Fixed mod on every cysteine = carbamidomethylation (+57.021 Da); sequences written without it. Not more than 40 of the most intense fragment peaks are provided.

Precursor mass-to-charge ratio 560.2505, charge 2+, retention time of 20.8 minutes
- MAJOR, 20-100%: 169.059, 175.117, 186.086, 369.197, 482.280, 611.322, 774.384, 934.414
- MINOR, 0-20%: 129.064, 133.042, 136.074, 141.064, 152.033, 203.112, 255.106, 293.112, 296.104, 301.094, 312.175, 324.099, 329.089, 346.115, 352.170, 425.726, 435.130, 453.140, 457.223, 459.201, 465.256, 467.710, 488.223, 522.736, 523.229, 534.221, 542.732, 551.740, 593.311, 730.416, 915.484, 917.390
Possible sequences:
- GQCYEIGHR - 0.99
Molecular formula: C46H70N16O15S; Calculated mass: 1118.4927 Da; Mass error: -5.6 ppm; Explained intensity: 89%; Cleavages seen: 7 of 8; Termini: one end was not made by the enzyme
Peaks accounted for:
mz,ion
175.117,y1
312.175,y2
369.197,y3
482.280,y4
611.322,y5
774.384,y6
934.414,y7
467.710,y7^2
186.086,b2
346.115,b3
352.170,y3-NH3
465.256,y4-NH3
593.311,y5-H2O
917.390,y7-NH3
459.201,y7-NH3^2
522.736,y8-H2O^2
523.229,y8-NH3^2
169.059,b2-NH3
329.089,b3-NH3
551.740,parent-NH3^2
293.112,internal YE
296.104,internal CY-CO
324.099,internal CY
435.130,internal CYE-H2O
453.140,internal CYE
133.042,imm C(cam)
136.074,imm Y

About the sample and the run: Digestion protease: trypsin. Which instrument and fragmentation? Orbitrap Fusion Lumos and HCD.